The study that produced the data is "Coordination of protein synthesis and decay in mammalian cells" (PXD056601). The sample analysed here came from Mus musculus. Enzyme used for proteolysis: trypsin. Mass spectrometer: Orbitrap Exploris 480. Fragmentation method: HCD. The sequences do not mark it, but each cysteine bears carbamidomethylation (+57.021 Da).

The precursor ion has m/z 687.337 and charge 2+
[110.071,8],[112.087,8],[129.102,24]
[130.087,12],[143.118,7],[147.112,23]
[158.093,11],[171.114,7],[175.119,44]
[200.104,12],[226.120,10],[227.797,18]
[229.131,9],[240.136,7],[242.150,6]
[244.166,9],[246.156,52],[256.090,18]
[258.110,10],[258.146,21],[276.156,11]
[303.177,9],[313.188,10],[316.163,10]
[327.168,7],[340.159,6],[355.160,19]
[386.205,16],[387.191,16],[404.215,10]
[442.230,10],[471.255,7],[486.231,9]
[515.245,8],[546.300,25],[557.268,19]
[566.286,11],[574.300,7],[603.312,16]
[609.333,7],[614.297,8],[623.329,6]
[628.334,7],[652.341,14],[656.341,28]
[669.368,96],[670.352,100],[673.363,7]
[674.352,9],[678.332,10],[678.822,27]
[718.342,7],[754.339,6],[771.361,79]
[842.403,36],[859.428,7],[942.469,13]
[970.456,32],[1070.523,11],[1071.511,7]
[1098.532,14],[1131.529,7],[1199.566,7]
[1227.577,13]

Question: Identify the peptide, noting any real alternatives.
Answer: REEAAVDAQQQ[Deamidated]K, very strong

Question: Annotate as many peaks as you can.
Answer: 112.087 = R-NH3 immonium, 129.102 = y1-H2O, 130.087 = y1-NH3, 147.112 = y1, 242.150 = internal AAV, 258.146 = y2-H2O, 276.156 = y2, 386.205 = y3-H2O, 387.191 = a3, 404.215 = y3, 486.231 = b4, 515.245 = y4-NH3, 557.268 = b5, 603.312 = y5, 656.341 = b6, 678.332 = precursor-H2O++, 678.822 = precursor-NH3++, 718.342 = y6, 754.339 = b7-NH3, 771.361 = b7, 842.403 = b8, 942.469 = y9-NH3, 970.456 = b9, 1070.523 = y10-H2O, 1071.511 = y10-NH3, 1098.532 = b10, 1199.566 = y11-H2O, 1227.577 = b11

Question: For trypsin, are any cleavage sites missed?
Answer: Missed after R1; count 1.

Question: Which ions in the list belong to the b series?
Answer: b4, b5, b6, b7, b8, b9, b10 and b11.

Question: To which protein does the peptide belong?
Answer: Plectin (Plec, Q9QXS1), residues 1549 to 1560.

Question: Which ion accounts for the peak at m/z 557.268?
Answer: The annotation at m/z 557.268 is b5, which stands for the first 5 residues (REEAA), charge 1+.